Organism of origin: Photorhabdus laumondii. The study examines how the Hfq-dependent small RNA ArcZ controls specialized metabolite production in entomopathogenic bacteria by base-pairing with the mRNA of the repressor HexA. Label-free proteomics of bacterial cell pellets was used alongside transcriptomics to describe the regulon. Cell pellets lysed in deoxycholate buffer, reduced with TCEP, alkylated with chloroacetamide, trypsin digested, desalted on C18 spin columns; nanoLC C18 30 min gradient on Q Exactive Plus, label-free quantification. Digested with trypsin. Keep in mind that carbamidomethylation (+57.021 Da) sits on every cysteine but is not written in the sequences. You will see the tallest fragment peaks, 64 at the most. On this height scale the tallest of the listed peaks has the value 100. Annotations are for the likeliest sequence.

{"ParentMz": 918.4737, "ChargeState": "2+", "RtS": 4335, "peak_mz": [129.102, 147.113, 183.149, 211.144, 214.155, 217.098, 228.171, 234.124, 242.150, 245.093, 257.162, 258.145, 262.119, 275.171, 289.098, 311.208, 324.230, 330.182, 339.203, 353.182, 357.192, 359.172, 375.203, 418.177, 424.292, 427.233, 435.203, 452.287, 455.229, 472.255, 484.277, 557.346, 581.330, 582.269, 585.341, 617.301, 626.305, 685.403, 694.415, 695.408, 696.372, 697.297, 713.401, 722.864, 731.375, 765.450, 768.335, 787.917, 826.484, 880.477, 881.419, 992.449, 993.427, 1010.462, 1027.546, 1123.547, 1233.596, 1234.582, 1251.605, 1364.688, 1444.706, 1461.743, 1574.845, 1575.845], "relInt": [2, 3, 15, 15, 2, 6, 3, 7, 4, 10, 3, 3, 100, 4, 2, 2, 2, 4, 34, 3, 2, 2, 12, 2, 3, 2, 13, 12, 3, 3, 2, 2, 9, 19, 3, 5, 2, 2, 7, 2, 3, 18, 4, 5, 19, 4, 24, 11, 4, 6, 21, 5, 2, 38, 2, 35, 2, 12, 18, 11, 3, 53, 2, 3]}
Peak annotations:
| m/z | ion |
|---|---|
| 147.11 | y1 +K |
| 275.17 | y2 +Q |
| 435.20 | y3 +C |
| 582.27 | y4 +F |
| 697.30 | y5 +D |
| 768.34 | y6 +A |
| 881.42 | y7 +L |
| 1010.46 | y8 +E |
| 1123.55 | y9 +I |
| 1251.61 | y10 +Q |
| 626.31 | y10^2 |
| 1364.69 | y11 +L |
| 1461.74 | y12 +P |
| 731.38 | y12^2 |
| 787.92 | y13^2 +L |
| 262.12 | b2 +FN |
| 375.20 | b3 +L |
| 472.26 | b4 +P |
| 585.34 | b5 +L |
| 713.40 | b6 +Q |
| 826.48 | b7 +I |
| 129.10 | y1-H2O |
| 257.16 | y2-H2O |
| 258.15 | y2-NH3 |
| 418.18 | y3-NH3 |
| 992.45 | y8-H2O |
| 993.43 | y8-NH3 |
| 1233.60 | y10-H2O |
| 1234.58 | y10-NH3 |
| 617.30 | y10-H2O^2 |
| 1444.71 | y12-NH3 |
| 722.86 | y12-NH3^2 |
| 245.09 | b2-NH3 |
| 357.19 | b3-H2O |
| 455.23 | b4-NH3 |
| 696.37 | b6-NH3 |
| 234.12 | a2 |
| 557.35 | a5 |
| 685.40 | a6 |
| 183.15 | internal LP-CO |
| 211.14 | internal LP |
| 214.16 | internal LQ-CO |
| 242.15 | internal LQ |
| 289.10 | internal CQ |
| 324.23 | internal LPL |
| 339.20 | internal PLQ |
| 452.29 | internal LPLQ |
| 484.28 | internal LQIE |
| 581.33 | internal PLQIE |
| 694.42 | internal PLQIEL |
| 695.41 | internal PLQIEL M+1 |
Top candidate: FNLPLQIELADFCQK, near certain
Modifications: only the fixed ones
Formula: C84H130N20O24S
Monoisotopic mass: 1834.9288 Da
Intensity explained: 93%
Bonds covered: 13 of 14
Organism: Photorhabdus laumondii